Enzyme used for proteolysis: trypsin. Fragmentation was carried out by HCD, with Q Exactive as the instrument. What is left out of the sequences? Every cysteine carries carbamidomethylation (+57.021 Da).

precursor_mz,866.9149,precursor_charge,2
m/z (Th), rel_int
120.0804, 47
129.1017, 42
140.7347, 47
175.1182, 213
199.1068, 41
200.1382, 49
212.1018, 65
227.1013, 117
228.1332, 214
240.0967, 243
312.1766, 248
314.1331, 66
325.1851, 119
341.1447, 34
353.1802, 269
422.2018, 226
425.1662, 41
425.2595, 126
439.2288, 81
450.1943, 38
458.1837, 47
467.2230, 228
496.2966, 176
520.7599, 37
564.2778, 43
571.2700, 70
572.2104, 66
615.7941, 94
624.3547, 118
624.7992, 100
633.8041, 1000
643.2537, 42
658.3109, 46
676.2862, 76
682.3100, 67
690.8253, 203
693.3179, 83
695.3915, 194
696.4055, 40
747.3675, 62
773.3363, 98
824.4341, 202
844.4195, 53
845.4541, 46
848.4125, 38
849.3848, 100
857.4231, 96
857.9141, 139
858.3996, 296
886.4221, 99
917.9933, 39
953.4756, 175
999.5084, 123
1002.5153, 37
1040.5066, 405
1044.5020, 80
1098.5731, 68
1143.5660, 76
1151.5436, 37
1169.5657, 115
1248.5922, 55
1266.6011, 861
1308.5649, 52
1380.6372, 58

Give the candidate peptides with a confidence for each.
(-17.03)-QQLNPESEEAQALHR (very strong, 99%)

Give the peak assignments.
175.1182 y1 | 199.1068 internal PE-CO | 200.1382 internal LN-CO | 212.1018 a2 | 227.1013 internal PE | 228.1332 internal LN | 240.0967 b2 | 312.1766 y2 | 314.1331 internal PES | 325.1851 a3 | 341.1447 internal NPE | 353.1802 b3 | 425.2595 y3 | 439.2288 a4 | 450.1943 b4-NH3 | 458.1837 internal EEAQ | 467.2230 b4 | 496.2966 y4 | 520.7599 y9²⁺ | 564.2778 b5 | 624.3547 y5 | 624.7992 y11-H2O²⁺ | 633.8041 y11²⁺ | 643.2537 internal PESEEA | 676.2862 b6-NH3 | 682.3100 y12-NH3²⁺ | 690.8253 y12²⁺ | 693.3179 b6 | 695.3915 y6 | 747.3675 y13²⁺ | 824.4341 y7 | 857.9141 precursor-H2O²⁺ | 858.3996 precursor-NH3²⁺ | 953.4756 y8 | 1040.5066 y9 | 1151.5436 y10-H2O | 1248.5922 y11-H2O | 1266.6011 y11 | 1308.5649 b12 | 1380.6372 y12

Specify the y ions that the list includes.
y1, y2, y3, y4, y5, y6, y7, y8, y9, y11, y12 and y13.

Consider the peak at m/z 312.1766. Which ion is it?
m/z 312.1766, ion y2, the last 2 residues (HR), charge 1+.

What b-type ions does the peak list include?
b2, b3, b4, b5, b6 and b12.